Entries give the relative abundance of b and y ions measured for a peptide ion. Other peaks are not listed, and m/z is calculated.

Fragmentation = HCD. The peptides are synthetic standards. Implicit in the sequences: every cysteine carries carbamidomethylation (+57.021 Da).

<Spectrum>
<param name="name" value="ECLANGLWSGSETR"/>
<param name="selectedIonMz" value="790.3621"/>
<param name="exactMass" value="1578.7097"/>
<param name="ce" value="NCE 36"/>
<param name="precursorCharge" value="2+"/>
<mz_values>175.1190 276.1666 290.0805 403.1646 405.2092 474.2017 492.2412 549.2627 636.2947 822.3741 935.4581 992.4796 1106.5225 1177.5596 1290.6437</mz_values>
<intensity_values>19.3 39.0 64.7 19.0 5.5 3.0 7.0 29.4 70.4 100.0 24.9 70.5 73.1 54.8 23.5</intensity_values>
<label>"y1" "y2" "b2" "b3" "y3" "b4" "y4" "y5" "y6" "y7" "y8" "y9" "y10" "y11" "y12"</label>
</Spectrum>

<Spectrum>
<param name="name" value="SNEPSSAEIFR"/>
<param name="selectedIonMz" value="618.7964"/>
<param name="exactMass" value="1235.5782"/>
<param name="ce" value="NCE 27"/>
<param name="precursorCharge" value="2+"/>
<mz_values>175.1190 202.0822 322.1874 331.1248 405.2112 428.1776 435.2714 453.7376 515.2096 518.2589 564.3140 575.2804 602.2416 635.3511 673.2787 722.3832 802.3214 809.4152 906.4680 915.4054 1035.5105</mz_values>
<intensity_values>2.9 43.5 7.3 25.0 1.7 0.4 5.8 36.8 0.4 2.7 9.0 0.5 0.4 9.2 0.6 8.6 0.5 14.8 100.0 0.3 9.8</intensity_values>
<label>"y1" "b2" "y2" "b3" "y7++" "b4" "y3" "y8++" "b5" "y9++" "y4" "y10++" "b6" "y5" "b7" "y6" "b8" "y7" "y8" "b9" "y9"</label>
</Spectrum>

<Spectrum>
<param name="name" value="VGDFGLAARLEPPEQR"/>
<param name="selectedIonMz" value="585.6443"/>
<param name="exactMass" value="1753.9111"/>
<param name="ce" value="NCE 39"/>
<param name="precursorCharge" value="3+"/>
<mz_values>157.0972 175.1190 272.1241 303.1775 313.6665 432.2201 512.7803 529.2729 548.2989 583.8174 626.3256 640.3595 668.8702 731.3723 742.4044 755.3682 790.9070 799.9179 828.4286 868.4523 1129.6000</mz_values>
<intensity_values>23.0 41.8 36.0 60.0 3.8 3.4 2.2 12.8 7.0 20.3 100.0 14.7 62.3 2.6 62.8 8.3 1.2 20.5 58.3 12.2 1.1</intensity_values>
<label>"b2" "y1" "b3" "y2" "y5++" "y3" "y8++" "y4" "y9++" "y10++" "y5" "y11++" "y12++" "b8" "y13++" "y6" "b15++" "y14++" "y15++" "y7" "b11"</label>
</Spectrum>